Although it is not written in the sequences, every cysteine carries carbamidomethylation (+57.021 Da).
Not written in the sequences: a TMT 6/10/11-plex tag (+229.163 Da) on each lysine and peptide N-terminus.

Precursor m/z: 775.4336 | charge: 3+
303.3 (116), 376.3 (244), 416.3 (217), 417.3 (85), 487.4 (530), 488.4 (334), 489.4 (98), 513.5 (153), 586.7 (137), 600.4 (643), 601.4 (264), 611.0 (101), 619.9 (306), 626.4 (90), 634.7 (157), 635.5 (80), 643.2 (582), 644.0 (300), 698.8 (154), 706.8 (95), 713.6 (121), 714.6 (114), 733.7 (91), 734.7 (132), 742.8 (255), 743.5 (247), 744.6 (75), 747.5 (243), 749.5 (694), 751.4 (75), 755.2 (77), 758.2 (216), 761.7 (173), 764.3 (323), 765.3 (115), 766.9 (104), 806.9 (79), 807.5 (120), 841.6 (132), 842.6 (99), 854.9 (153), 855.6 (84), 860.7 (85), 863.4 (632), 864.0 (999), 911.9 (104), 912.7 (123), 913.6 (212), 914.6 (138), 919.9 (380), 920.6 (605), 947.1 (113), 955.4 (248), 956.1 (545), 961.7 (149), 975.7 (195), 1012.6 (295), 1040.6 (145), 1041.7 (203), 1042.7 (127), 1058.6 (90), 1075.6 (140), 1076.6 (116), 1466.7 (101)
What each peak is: 600.4 [y5 or b3], 863.4 [y15++ or b13++], 643.2 [b9++], 487.4 [y4], 919.9 [b14++], 742.8 [b11++], 955.4 [b15++], 416.3 [y3], 634.7 [y11++], 1040.6 [y9 or b7-NH3], 1075.6 [b17++], 841.6 [y7], 912.7 [y8], 713.6 [y6], 303.3 [y2], 733.7 [b11-H2O++], 417.3 [y3 13C], 806.9 [b12++]
Candidate: QLETQNNNLQAQILALQR (99%)
Mods: only the fixed ones | Precursor error: -0.9 ppm | Bond coverage: 9 of 17 | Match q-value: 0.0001 | Observed mass: 2323.279 Da

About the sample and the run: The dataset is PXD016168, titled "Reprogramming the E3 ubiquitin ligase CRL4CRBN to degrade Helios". The sample material stems from Homo sapiens. Sample conditions: run type: fraction series; strain: Jurkat; material: cells; health: T-cell acute lymphoblastic leukemia cell line; time: 4 hours; tmt channels: vehicle (DMSO) x3, ALV1 1 µM, ALV2 1 µM; fraction: 19. Proteins were subjected to digestion with trypsin. Fragment spectra were generated by CID and measured on Orbitrap Fusion Lumos. Fragment tolerance: 0.5 m/z.